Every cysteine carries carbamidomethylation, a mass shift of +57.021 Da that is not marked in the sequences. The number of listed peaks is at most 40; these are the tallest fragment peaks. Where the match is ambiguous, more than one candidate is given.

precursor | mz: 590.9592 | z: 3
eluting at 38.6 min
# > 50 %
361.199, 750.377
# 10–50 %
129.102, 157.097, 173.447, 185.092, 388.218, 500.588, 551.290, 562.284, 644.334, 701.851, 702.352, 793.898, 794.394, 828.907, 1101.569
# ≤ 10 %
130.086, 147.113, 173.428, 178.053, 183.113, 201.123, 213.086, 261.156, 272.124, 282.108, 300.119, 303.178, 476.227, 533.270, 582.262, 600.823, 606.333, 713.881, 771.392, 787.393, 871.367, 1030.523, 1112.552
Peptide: SPSPDSVASRPQSSPGSK - 0.99
Calculated mass: 1769.8544 Da | Bond coverage: 11 of 17 | From protein: Apoptotic chromatin condensation inducer in the nucleus (Acin1, Q9JIX8) | Position in protein: 593-610 | Organism: Mus musculus | Measured neutral mass: 1769.856 Da | Residues the ladder does not order: S1-P2, S9-R10, P11-Q12, P15-S17
Fragment ions: 129.10 (y1-H2O), 130.09 (y1-NH3), 147.11 (y1), 157.10 (a2), 185.09 (b2), 213.09 (internal PD), 272.12 (b3), 282.11 (internal SPD-H2O), 300.12 (internal SPD), 388.22 (y4), 500.59 (y15^3+), 551.29 (y11^2+), 562.28 (y6), 600.82 (y12^2+), 644.33 (y13^2+), 701.85 (y14^2+), 702.35 (y14^2+ M+1), 750.38 (y15^2+), 787.39 (y8), 793.90 (y16^2+), 794.39 (y16^2+ M+1), 1030.52 (y10), 1101.57 (y11)

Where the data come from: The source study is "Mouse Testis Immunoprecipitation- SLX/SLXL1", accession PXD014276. Sample origin: Mus musculus. Recorded for this sample: material: testis lysate; treatment: SLX/SLXL1 antibody immunoprecipitation. Peptides were generated by digestion with trypsin. Fragmentation: HCD.